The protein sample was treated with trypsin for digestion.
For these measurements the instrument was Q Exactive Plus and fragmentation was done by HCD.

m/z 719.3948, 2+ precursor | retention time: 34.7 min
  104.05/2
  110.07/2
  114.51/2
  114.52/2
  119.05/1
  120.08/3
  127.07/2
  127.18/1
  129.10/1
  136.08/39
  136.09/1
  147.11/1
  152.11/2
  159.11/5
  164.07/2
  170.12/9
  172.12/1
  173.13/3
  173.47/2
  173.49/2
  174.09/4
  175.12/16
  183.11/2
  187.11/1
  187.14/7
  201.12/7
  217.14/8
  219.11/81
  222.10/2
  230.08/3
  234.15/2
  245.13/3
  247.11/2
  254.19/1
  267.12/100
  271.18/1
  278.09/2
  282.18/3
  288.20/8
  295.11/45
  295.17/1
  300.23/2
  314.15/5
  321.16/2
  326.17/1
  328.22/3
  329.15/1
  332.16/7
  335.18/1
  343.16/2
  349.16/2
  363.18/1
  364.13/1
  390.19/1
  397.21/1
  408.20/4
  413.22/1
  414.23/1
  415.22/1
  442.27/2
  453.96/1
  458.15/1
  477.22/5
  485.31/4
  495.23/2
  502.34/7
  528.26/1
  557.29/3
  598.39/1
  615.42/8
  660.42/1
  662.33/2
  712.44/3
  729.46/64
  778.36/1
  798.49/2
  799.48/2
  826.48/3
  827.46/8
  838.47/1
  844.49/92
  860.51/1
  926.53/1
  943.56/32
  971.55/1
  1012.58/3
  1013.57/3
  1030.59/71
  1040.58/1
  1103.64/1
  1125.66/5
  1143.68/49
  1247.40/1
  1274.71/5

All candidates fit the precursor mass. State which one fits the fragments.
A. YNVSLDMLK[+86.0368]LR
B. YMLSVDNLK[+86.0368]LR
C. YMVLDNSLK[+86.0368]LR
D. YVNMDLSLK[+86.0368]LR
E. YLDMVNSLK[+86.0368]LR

Answer: B

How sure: probable, 90%
Fragment annotation: Imm-M 104.05; Imm-Y 136.08; int SV-CO 159.11; int LS-CO 173.13; y1+ 175.12; int LS-H2O 183.11; int SV 187.11; int LS 201.12; int ML-CO 217.14; int DN 230.08; int ML 245.13; a2+ 267.12; y2-NH3+ 271.18; y2+ 288.20; b2+ 295.11; int LK[+86.0368]-CO 300.23; int MLS-H2O 314.15; int LK[+86.0368] 328.22; int VDN 329.15; int MLS 332.16; int DNL 343.16; b3-H2O+ 390.19; b3+ 408.20; int LSVD 415.22; int NLK[+86.0368] 442.27; b4-H2O+ 477.22; y3-NH3+ 485.31; b4+ 495.23; y3+ 502.34; int DNLK[+86.0368] 557.29; y4-NH3+ 598.39; y4+ 615.42; y5-NH3+ 712.44; y5+ 729.46; y6-H2O+ 826.48; y6-NH3+ 827.46; y6+ 844.49; y7-NH3+ 926.53; y7+ 943.56; y8-H2O+ 1012.58; y8-NH3+ 1013.57; y8+ 1030.59; y9-H2O+ 1125.66; y9+ 1143.68; y10+ 1274.71